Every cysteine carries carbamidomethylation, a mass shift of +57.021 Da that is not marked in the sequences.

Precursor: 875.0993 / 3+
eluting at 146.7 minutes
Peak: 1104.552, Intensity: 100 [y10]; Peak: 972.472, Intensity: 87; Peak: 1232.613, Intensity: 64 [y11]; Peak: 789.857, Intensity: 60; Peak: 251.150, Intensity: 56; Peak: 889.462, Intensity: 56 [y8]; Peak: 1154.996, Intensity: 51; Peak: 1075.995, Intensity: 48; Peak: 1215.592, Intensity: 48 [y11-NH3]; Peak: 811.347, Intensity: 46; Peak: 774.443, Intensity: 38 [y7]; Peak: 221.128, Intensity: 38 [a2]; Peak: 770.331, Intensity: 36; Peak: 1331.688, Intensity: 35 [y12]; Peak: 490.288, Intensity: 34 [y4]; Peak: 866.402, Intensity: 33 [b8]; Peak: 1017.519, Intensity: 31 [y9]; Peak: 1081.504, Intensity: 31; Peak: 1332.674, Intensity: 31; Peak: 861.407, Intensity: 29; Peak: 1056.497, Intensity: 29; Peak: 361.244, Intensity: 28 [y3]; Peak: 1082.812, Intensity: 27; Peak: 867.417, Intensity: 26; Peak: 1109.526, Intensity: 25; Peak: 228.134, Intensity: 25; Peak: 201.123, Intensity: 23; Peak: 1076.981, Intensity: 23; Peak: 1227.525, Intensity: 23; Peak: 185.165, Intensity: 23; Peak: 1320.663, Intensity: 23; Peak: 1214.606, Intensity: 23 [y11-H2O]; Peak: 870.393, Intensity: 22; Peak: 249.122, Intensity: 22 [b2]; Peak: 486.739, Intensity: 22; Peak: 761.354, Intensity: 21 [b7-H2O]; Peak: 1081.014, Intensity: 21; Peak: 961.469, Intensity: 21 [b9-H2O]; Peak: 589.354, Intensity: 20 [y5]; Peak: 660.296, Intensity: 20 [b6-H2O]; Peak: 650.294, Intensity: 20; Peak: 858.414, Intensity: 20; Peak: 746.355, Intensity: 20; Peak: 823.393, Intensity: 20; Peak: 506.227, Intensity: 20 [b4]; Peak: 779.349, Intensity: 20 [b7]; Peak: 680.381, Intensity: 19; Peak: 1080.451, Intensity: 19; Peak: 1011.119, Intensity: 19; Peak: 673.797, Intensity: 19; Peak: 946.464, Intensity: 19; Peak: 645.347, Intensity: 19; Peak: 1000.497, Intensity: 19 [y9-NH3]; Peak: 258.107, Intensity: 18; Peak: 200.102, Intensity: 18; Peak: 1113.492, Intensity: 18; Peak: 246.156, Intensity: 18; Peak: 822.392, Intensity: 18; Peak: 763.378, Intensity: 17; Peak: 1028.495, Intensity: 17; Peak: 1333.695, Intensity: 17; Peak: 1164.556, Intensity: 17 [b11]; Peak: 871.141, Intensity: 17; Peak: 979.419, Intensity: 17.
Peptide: TFQETATSLNAQVQSQDGQVETLK - high, 99%
Modified residues: none | Error: -0.5 ppm | Share of listed intensity explained: 38% | Observed mass: 2622.276 Da | Order not shown by the fragments: T1-F2, Q3-E4, T5-T7, L9-A11, G18-Q19, T22-K24

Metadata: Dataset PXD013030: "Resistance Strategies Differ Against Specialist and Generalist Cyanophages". Sample details: organism: Synechococcus; treatment: cyanophage infection. Digestion enzyme: trypsin. The measurements used Q Exactive as the mass spectrometer and HCD for fragmentation.